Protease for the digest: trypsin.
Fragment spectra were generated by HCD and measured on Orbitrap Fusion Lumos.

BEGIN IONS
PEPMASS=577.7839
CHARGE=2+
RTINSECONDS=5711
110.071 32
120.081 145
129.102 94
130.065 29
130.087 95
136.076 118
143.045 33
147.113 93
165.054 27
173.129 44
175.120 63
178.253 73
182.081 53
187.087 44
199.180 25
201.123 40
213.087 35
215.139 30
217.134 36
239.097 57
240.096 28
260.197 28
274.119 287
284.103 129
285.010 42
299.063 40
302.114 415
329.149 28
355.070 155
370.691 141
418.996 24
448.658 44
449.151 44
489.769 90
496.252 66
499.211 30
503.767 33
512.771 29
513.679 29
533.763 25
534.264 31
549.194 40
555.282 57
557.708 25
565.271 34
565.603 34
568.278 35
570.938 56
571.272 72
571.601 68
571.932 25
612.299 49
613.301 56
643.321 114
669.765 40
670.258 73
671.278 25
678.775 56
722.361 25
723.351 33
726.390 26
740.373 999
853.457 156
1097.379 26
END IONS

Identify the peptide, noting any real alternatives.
{"DWLPFGYTR": "secure, 99%"}

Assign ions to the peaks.
120.081 (F immonium); 136.076 (Y immonium); 175.120 (y1); 274.119 (a2); 284.103 (b2-H2O); 302.114 (b2); 370.691 (y6 2+); 496.252 (y4); 643.321 (y5); 722.361 (y6-H2O); 723.351 (y6-NH3); 740.373 (y6); 853.457 (y7)

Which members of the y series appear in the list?
y1, y4, y5, y6 and y7.

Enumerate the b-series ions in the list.
b2.